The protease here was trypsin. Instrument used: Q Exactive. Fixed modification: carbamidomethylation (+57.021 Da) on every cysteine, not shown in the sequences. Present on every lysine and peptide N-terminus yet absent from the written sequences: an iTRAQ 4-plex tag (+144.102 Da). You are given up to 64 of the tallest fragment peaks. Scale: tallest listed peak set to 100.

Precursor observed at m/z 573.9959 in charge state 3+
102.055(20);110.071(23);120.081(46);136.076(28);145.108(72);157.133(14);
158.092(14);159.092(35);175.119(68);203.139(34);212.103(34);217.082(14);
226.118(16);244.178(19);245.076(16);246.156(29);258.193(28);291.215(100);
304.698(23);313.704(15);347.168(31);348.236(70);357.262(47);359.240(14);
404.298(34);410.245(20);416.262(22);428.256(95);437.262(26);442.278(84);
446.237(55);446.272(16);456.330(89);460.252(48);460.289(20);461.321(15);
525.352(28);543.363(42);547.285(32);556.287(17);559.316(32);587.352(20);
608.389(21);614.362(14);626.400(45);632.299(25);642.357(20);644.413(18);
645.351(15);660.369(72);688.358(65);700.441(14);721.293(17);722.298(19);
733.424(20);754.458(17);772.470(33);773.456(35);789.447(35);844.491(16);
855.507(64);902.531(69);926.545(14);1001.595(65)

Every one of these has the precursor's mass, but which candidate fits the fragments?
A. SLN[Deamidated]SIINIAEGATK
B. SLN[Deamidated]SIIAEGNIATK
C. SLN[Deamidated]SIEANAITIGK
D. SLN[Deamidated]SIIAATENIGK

Result: D, SLN[Deamidated]SIIAATENIGK.

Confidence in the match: highly likely
Labelled peaks: 291.215 (y1), 660.369 (b5), 145.108 (intact tag), 348.236 (y2), 460.252 (b3), 773.456 (b6), 547.285 (b4), 102.055 (imm E), 642.357 (b5-H2O), 587.352 (y10^2), 844.491 (b7), 461.321 (y3)